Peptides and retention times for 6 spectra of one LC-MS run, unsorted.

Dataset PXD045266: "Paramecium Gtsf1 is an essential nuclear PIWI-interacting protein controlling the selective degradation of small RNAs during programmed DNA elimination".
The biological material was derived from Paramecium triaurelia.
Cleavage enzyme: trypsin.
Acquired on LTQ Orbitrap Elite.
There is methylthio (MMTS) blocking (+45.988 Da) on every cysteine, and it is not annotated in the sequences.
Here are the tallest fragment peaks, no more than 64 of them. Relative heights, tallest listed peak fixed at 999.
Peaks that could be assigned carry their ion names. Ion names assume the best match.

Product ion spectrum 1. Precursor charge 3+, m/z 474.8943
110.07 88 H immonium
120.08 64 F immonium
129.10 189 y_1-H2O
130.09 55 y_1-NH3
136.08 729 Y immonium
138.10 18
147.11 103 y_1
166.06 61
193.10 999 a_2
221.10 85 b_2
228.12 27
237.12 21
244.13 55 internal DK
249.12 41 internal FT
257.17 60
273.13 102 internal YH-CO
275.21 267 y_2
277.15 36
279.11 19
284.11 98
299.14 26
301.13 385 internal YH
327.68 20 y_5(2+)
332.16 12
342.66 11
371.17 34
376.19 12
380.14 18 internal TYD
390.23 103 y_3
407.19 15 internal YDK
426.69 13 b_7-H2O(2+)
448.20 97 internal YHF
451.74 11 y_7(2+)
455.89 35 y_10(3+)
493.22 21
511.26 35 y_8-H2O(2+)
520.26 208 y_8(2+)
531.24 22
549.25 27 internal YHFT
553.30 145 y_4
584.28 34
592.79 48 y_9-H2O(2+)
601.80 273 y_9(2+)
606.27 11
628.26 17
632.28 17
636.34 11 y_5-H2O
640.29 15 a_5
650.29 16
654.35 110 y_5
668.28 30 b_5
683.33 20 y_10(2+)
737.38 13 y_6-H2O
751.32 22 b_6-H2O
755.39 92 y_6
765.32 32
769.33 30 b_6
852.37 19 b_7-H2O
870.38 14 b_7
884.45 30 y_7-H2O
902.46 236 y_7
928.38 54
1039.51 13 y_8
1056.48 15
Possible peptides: {"GYYHFTTYDKK": "99%"}
Recorded at 38.3 min

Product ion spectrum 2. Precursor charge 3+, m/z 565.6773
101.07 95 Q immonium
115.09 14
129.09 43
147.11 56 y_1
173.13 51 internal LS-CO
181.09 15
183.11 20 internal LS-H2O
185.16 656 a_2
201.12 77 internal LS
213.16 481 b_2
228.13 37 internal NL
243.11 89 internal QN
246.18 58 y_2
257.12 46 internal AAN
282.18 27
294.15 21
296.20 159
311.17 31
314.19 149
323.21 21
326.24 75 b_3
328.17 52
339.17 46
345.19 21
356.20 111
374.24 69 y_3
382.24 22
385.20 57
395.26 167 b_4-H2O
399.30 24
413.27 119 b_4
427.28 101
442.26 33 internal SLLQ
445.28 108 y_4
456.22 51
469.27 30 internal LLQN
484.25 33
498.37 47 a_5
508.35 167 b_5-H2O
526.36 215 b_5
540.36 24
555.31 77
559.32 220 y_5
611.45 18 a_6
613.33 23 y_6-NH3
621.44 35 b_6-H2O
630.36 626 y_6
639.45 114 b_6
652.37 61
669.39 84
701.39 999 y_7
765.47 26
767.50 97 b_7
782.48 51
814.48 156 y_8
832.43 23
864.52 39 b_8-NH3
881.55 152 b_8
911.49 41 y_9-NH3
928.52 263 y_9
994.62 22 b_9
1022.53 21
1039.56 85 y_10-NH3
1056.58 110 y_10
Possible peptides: {"IVLSLLQNLAANAQVK": "99%"}
Recorded at 118.8 min

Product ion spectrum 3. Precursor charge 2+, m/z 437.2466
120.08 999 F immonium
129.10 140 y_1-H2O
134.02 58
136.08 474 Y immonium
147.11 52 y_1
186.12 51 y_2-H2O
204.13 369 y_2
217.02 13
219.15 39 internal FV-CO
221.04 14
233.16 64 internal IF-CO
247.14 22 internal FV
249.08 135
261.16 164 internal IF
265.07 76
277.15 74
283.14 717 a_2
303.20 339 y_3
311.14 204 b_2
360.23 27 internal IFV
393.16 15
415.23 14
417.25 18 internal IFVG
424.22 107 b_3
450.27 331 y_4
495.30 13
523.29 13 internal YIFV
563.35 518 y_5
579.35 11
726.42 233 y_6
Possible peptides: {"FYIFVGK": "99%"}
Recorded at 76.5 min

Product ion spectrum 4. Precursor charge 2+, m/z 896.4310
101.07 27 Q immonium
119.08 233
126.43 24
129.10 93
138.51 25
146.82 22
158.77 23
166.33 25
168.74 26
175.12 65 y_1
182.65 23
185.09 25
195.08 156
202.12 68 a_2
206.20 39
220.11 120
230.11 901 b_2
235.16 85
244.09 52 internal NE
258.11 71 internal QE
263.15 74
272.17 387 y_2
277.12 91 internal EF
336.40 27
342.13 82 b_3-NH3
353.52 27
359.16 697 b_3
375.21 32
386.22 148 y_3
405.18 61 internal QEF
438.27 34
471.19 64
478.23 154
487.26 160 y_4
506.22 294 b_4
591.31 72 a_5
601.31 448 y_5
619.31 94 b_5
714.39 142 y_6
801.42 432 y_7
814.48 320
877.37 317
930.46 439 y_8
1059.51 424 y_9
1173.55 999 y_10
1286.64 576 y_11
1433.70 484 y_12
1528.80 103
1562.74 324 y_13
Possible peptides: {"TQEFLNEESINTNPR": "99%"}
Recorded at 59.9 min

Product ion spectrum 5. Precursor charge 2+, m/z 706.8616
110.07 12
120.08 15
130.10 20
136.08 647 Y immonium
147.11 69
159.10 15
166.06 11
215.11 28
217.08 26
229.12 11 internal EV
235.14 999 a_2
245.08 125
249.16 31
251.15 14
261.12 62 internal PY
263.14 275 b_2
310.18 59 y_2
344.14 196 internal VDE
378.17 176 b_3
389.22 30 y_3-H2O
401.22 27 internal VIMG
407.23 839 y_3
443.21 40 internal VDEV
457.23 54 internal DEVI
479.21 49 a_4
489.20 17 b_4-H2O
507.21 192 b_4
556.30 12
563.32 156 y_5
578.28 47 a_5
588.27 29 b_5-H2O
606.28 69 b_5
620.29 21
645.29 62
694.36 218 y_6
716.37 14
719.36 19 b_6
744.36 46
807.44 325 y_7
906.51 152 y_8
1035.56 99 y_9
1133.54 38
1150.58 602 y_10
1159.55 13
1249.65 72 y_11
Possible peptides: {"YVDEVIMGVPYK": "99%"}
Recorded at 78.9 min

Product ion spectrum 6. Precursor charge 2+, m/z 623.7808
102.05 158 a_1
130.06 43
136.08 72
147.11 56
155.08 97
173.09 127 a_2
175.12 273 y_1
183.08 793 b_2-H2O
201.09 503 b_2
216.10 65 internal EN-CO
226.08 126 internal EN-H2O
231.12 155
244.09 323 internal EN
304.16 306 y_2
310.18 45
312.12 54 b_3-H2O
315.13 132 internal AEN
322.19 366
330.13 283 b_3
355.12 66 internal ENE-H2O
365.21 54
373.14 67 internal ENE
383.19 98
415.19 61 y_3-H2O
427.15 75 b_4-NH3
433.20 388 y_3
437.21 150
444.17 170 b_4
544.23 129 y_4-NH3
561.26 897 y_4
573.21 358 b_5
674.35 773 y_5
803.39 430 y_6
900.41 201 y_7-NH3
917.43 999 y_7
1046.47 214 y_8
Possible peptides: {"[+42.0106]-SAENEIQEER": "99%"}
Recorded at 37.3 min